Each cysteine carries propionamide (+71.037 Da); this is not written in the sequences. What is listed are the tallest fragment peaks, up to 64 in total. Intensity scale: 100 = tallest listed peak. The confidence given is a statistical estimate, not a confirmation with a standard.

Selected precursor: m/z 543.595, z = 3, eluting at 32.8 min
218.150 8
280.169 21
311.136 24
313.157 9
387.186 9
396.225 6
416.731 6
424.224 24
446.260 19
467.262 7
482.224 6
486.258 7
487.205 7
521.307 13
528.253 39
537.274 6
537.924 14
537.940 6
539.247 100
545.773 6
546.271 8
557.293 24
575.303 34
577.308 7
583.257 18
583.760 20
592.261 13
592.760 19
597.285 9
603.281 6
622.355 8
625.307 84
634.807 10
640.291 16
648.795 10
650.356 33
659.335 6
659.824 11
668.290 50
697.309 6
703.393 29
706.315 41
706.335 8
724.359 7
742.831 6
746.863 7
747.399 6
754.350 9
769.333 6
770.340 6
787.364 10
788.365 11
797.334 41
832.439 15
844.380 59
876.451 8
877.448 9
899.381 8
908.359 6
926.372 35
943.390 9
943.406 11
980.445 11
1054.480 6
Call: QAE[Dehydrated]LDEEEKEIDAK
Probability: 0.85
PTMs: dehydration on E3
Share of listed intensity explained: 60%
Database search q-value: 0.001
Observed mass: 1627.763 Da
Residues the ladder does not order: Q1-E3, A13-K14
Explained peaks: {"y(2)": 218.15, "y(4)": 446.26, "y(5)": 575.30, "y(6)": 703.39, "y(7)": 832.44, "y(7)++": 416.73, "y(9)++": 545.77, "y(10)++": 603.28, "y(11)++": 659.82, "b(3)": 311.14, "b(4)": 424.22, "b(5)": 539.25, "b(6)": 668.29, "b(7)": 797.33, "b(8)": 926.37, "b(9)": 1054.48, "b(10)++": 592.26, "b(11)++": 648.80, "b(12)++": 706.32, "y(5)-H2O": 557.29, "y(12)-H2O++": 706.34, "b(8)-H2O": 908.36, "b(10)-H2O++": 583.26, "b(11)-NH3++": 640.29, "b(12)-H2O++": 697.31, "a(4)": 396.23, "a(7)": 769.33, "precursor-NH3+++": 537.92, "int EEK": 387.19, "int KEID": 486.26, "int LDEE": 487.21, "y(9)++ 13C": 546.27, "b(10)-H2O++ 13C": 583.76, "b(10)++ 13C": 592.76}

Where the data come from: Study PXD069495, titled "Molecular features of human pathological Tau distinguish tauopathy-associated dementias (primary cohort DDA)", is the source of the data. The sample material stems from Homo sapiens. Sample conditions: material: cerebral cortex; clinical group: chronic traumatic encephalopathy; extract: sarkosyl-insoluble fraction. The peptides result from digestion with trypsin. The instrument was timsTOF Pro.